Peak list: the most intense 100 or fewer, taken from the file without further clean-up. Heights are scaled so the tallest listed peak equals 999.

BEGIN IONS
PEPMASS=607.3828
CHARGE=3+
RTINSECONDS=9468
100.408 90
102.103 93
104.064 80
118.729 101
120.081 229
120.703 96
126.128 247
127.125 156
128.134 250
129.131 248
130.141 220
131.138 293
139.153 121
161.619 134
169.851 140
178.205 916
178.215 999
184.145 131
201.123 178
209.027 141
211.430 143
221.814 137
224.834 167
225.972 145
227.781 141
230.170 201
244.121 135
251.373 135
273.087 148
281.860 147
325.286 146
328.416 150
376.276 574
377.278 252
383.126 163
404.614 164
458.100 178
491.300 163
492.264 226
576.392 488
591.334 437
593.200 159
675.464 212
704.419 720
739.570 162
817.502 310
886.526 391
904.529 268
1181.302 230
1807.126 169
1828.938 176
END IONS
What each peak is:
y1 +K[+229.1629]	376.276
y3 +SL	576.392
y4 +V	675.464
b2 +[+229.1629]-DF	492.264
b3 +V	591.334
b4 +L	704.419
b5 +L	817.502
b6 +S	904.529
b6-H2O	886.526
imm. F	120.081
intact tag	230.170
reporter ion	126.128
reporter ion	127.125
reporter ion	128.134
reporter ion	129.131
reporter ion	130.141
reporter ion	131.138
y1 iso1	377.278
Ranked matches:
  [+229.1629]-DFVLLSLQVSLK[+229.1629] (99%)
Theoretical neutral mass: 1819.1225 Da
Error: +2.3 ppm
Intensity explained: 47%
Bond coverage: 8 of 11
Protein match: C4a anaphylatoxin (A0ABI7YU38)
Residues: 186-197
Species: Felis catus
Order taken from the database: D1-F2, L7-Q8, S10-L11

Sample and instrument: In terms of species, the sample is from Felis catus. Protease: trypsin. These spectra were measured on Orbitrap Fusion Lumos.